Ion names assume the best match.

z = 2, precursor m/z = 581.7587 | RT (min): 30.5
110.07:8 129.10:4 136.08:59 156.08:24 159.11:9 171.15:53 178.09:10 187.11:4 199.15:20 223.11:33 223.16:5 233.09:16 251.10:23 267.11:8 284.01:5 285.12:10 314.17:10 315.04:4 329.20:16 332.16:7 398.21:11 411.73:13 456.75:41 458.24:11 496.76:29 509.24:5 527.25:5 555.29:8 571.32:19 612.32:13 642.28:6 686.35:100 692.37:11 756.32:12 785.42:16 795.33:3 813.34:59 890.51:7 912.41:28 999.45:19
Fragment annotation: 110.07 = imm(H); 136.08 = imm(Y); 156.08 = y1; 159.11 = int SV-CO; 187.11 = int SV; 223.11 = a2; 233.09 = b2-H2O; 251.10 = b2; 267.11 = y2-H2O; 285.12 = y2; 332.16 = b3-H2O; 398.21 = y3; 509.24 = y4-H2O; 527.25 = y4; 642.28 = y5; 756.32 = y6; 795.33 = y7-H2O; 813.34 = y7; 912.41 = y8; 999.45 = y9
Shortlist:
1) YSVGNDELEH | near certain, 99%
PTMs: none | Chemical formula: C49H71N13O20 | Theoretical neutral mass: 1161.4938 Da | Bond coverage: 9 of 9 | From protein: Sterile alpha motif domain-containing protein 15 (SAMD15, Q9P1V8) | Residues: 432-441 | Precursor neutral mass: 1161.503 Da

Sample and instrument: The sample originates from Homo sapiens. The experiment used HCD for fragmentation.